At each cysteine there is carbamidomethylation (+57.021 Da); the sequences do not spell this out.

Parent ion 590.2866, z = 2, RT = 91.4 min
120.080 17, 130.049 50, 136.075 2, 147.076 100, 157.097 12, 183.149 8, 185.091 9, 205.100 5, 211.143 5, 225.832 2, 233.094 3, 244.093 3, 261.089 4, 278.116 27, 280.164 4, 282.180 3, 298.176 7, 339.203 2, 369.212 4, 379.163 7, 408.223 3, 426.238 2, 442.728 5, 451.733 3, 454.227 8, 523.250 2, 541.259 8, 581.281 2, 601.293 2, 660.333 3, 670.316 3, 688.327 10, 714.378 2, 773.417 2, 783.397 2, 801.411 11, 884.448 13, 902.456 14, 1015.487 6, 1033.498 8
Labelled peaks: 147.076 [y1], 278.116 [y2], 379.163 [y3], 185.091 [b2], 298.176 [b3], 369.212 [b4], 426.238 [b5], 541.259 [b6], 688.327 [b7], 801.411 [b8], 902.456 [b9], 1033.498 [b10], 130.049 [y1-NH3], 261.089 [y2-NH3], 280.164 [b3-H2O], 408.223 [b5-H2O], 523.250 [b6-H2O], 670.316 [b7-H2O], 783.397 [b8-H2O], 884.448 [b9-H2O], 1015.487 [b10-H2O], 157.097 [a2], 660.333 [a7], 773.417 [a8], 581.281 [parent-H2O 2+], 183.149 [int PL-CO], 205.100 [int TM-CO], 211.143 [int PL], 233.094 [int TM], 244.093 [int AGD], 282.180 [int PLA], 339.203 [int PLAG], 454.227 [int PLAGD], 601.293 [int PLAGDF], 120.080 [immonium F]
Possible identities:
  SPLAGDFITMQ, confident
Monoisotopic mass: 1178.5642 Da; Precursor mass error: -4.7 ppm; Explained intensity: 96%; Backbone bonds with an ion: 9 of 10; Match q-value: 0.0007; Protein: Actin-like protein 6A (ACTL6A, O96019); Position in protein: 195-205; Observed mass: 1178.559 Da; Cleavage: one end was not made by the enzyme; Residues the ladder does not order: S1-P2

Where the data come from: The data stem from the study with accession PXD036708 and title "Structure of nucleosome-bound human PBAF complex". The biological source of the sample is Homo sapiens. The sample: strain: Expi293F; material: purified recombinant PBAF complex bound to acetylated nucleosome; treatment: DSS cross-linking with ADP-BeF3. Protease for the digest: trypsin. Spectra were acquired by HCD fragmentation; the instrument was Q Exactive.